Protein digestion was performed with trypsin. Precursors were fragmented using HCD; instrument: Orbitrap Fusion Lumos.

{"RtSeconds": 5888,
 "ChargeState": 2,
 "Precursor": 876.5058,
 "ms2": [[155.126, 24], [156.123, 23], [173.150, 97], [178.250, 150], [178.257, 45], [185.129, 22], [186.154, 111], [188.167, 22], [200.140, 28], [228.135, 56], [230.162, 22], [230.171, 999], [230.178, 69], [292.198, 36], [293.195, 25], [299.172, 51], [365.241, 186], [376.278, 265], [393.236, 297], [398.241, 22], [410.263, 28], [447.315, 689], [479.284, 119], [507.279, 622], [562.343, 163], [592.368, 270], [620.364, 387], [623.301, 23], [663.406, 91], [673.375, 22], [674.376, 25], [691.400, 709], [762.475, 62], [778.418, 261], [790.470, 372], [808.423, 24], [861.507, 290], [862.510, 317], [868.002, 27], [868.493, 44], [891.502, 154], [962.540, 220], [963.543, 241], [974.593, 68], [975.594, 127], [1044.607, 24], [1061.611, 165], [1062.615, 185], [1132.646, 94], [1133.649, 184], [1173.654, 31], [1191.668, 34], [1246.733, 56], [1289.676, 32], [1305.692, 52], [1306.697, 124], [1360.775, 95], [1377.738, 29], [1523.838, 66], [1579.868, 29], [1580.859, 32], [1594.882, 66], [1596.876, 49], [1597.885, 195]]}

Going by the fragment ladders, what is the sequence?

Precursor record: m/z 876.5058 | charge 2+ | neutral mass 1750.997 Da.

From the C-terminus, the y series, with water plus one proton (19.018) as its origin:
y1 376.278: +357.260 = K(+229.16)
y2 447.315: +71.037 = A
y3 562.343: +115.028 = D
y5 778.418: +216.075 = perhaps D + T, or E + S (order unknown)
y6 891.502: +113.084 = L/I
y7 962.540: +71.038 = A
y9 1132.646: +170.106 = perhaps A + V, or G + L/I (order unknown)
Last y -> MH+ (whole peptide): 619.36 = an open gap

The b series is read from the N-terminus and starts from a proton (1.007):
b1 393.236: +392.229 = Y with the terminal +229.16
b2 507.279: +114.043 = N
b3 620.364: +113.085 = L/I
b4 691.400: +71.036 = A
b5 790.470: +99.070 = V
b6 861.507: +71.037 = A
b7 974.593: +113.086 = L/I
b? 1305.692: +331.099 = an open gap
Subtract the last b ion from the whole peptide (MH+, less water): 428.30 = perhaps A + K(+229.16) (order unknown)

Putting the steps together: [+229.1629]-YNLAVAL[216.075 Da]DAK[+229.1629]. This is not a full sequence. L stands for leucine or isoleucine, which have the same mass.

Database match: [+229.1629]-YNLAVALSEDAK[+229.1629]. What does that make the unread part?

SE accounts for the 216.075 gap (calc. 216.075).
The whole peptide comes to 1750.987 Da, against 1750.997 measured.

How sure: firm
Peak assignments: 376.278 (y1); 447.315 (y2); 562.343 (y3); 778.418 (y5); 891.502 (y6); 962.540 (y7); 1132.646 (y9); 393.236 (b1); 507.279 (b2); 620.364 (b3); 691.400 (b4); 790.470 (b5); 861.507 (b6); 974.593 (b7); 1305.692 (b10); 673.375 (y4-H2O); 674.376 (b4-NH3); 1044.607 (b8-NH3); 365.241 (a1); 479.284 (a2); 592.368 (a3); 663.406 (a4); 762.475 (a5); 185.129 (LA internal); 200.140 (NL-CO internal); 228.135 (NL internal); 299.172 (NLA internal); 398.241 (NLAV internal); 230.171 (whole tag); 862.510 (b6 13C); 963.543 (y7 13C)